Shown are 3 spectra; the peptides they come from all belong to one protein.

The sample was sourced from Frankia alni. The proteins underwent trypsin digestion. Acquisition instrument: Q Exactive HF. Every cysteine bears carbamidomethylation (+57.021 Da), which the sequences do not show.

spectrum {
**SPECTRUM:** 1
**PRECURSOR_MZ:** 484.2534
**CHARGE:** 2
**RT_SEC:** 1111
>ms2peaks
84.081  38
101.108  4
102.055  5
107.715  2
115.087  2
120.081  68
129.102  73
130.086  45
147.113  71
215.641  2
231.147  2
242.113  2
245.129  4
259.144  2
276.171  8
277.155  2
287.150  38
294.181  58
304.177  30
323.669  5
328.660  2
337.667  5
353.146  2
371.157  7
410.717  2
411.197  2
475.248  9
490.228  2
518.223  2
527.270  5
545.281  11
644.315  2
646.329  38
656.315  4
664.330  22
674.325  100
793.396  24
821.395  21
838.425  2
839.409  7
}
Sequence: FRPGSEFK, probability 90%
Peak annotations:
K-NH3 immonium: 84.081
K immonium: 101.108
E immonium: 102.055
F immonium: 120.081
y(1)-H2O: 129.102
y(1)-NH3: 130.086
y(1): 147.113
int PGS: 242.113
y(2)-H2O: 276.171
y(2)-NH3: 277.155
b(2)-NH3: 287.150
y(2): 294.181
b(2): 304.177
b(6)-H2O 2+: 328.660
b(6) 2+: 337.667
int PGSE: 371.157
y(7) 2+: 410.717
b(7) 2+: 411.197
p-H2O 2+: 475.248
int PGSEF: 518.223
b(5)-H2O: 527.270
b(5): 545.281
a(6): 646.329
b(6)-H2O: 656.315
y(6): 664.330
b(6): 674.325
a(7): 793.396
b(7): 821.395

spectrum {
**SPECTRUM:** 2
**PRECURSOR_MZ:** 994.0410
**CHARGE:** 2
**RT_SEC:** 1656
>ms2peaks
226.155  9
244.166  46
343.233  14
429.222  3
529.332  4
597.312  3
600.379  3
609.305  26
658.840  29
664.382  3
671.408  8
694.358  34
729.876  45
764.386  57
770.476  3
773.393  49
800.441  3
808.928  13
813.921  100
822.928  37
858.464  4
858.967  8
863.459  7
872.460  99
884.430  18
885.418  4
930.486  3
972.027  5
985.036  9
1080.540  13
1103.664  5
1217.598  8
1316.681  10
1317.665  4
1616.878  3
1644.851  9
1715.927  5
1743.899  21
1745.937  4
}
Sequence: TGRNPATGEPVHVAASVVPK, probability 99%
Peak annotations:
y(2)-H2O: 226.155
y(2): 244.166
y(3): 343.233
b(4): 429.222
y(5): 529.332
b(6): 597.312
y(6): 600.379
b(12) 2+: 609.305
b(13) 2+: 658.840
y(7): 671.408
b(14) 2+: 694.358
b(15) 2+: 729.876
b(16)-H2O 2+: 764.386
y(8): 770.476
b(16) 2+: 773.393
b(17)-H2O 2+: 813.921
b(17) 2+: 822.928
b(18)-H2O 2+: 863.459
b(18) 2+: 872.460
b(9): 884.430
p-H2O 2+: 985.036
b(11): 1080.540
y(11): 1103.664
b(12): 1217.598
b(13): 1316.681
b(17): 1644.851
a(18): 1715.927
b(18): 1743.899

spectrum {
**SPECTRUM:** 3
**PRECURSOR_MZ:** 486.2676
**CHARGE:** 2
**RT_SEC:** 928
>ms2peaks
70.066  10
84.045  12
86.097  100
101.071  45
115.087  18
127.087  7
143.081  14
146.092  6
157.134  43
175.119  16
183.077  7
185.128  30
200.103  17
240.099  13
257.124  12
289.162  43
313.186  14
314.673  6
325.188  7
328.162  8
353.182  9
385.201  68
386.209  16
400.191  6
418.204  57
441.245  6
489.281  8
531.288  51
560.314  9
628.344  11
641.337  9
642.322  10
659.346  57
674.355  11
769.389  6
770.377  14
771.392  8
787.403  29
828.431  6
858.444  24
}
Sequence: IAQQIEGGR, probability 99%
Peak annotations:
E-H2O immonium: 84.045
L/I immonium: 86.097
Q immonium: 101.071
a(2): 157.134
y(1): 175.119
b(2): 185.128
int AQ: 200.103
int QQ: 257.124
y(3): 289.162
b(3): 313.186
int AQQ: 328.162
y(7)-H2O 2+: 385.201
y(4)-H2O: 400.191
y(4): 418.204
b(4): 441.245
y(5): 531.288
y(6)-H2O: 641.337
y(6)-NH3: 642.322
y(6): 659.346
y(7)-H2O: 769.389
y(7)-NH3: 770.377
y(7): 787.403
y(8): 858.444

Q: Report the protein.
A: DNA-binding protein HU-beta, NS1 (HU-1) (hupB, Q0RDK9).

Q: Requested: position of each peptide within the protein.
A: IAQQIEGGR (10-18), TGRNPATGEPVHVAASVVPK (59-78), FRPGSEFK (79-86).

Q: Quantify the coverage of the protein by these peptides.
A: Coverage: 37 of 94 residues, 39%.